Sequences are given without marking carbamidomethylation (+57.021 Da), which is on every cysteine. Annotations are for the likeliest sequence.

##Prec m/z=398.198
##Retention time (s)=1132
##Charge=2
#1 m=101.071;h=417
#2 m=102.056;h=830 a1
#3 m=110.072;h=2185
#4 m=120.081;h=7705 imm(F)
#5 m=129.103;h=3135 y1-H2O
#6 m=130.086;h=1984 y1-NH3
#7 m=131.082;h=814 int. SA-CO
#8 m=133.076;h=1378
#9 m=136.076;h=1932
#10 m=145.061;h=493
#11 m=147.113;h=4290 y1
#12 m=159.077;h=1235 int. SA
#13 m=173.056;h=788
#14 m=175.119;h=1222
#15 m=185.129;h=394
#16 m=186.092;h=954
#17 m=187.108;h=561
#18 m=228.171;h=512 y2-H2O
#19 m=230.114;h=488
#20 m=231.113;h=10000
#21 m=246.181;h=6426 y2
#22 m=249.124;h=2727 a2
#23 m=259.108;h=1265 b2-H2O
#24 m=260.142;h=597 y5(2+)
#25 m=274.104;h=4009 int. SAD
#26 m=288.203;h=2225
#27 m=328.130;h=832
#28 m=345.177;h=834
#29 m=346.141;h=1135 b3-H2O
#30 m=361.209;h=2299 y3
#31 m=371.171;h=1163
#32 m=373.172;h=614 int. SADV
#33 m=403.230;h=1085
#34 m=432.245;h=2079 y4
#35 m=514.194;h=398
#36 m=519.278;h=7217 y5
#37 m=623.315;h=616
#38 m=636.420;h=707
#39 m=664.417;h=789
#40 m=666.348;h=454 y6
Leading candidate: EFSADVK
Chance of being right: 0.99
Monoisotopic mass: 794.3810 Da; Intensity explained: 63%; Cleavages seen: 6 of 6; Measured neutral mass: 794.381 Da; Order not fixed by the main ion series: none

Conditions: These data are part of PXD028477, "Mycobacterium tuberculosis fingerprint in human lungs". Species in the dataset: Homo sapiens and Mycobacterium tuberculosis H37Rv. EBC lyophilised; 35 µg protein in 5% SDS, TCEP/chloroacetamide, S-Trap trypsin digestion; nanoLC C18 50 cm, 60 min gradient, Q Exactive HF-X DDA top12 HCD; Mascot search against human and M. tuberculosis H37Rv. The proteins were cleaved with trypsin. Mass spectrometer: Q Exactive HF-X.